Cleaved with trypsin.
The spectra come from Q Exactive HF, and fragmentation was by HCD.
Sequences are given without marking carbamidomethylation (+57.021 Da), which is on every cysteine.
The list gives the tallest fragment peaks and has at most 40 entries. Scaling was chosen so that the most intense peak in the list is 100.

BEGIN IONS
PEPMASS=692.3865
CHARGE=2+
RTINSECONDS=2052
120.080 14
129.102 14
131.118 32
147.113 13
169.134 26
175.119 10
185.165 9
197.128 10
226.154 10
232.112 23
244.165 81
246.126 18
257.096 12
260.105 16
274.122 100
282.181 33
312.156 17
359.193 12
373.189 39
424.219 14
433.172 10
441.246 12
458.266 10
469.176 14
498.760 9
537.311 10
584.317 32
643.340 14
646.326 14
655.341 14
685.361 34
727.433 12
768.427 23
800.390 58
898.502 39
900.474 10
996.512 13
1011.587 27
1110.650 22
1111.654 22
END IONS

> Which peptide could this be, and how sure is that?
ICVIGNGLVVDPK (0.99)

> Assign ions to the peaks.
129.102 [y1-H2O+], 147.113 [y1+], 226.154 [y2-H2O+], 232.112 [CV-CO internal], 244.165 [y2+], 246.126 [a2+], 260.105 [CV internal], 274.122 [b2+], 312.156 [VDP internal], 359.193 [y3+], 373.189 [b3+], 441.246 [y9-NH3++], 458.266 [y4+], 727.433 [y7+], 898.502 [y9+], 1011.587 [y10+], 1110.650 [y11+], 1111.654 [y11+ iso1]

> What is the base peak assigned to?
The ion at m/z 274.122 is b2+, corresponding to the first 2 residues (IC), charge 1+.

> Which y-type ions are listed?
y1, y2, y3, y4, y7, y9, y10 and y11.

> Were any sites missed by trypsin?
No site was missed.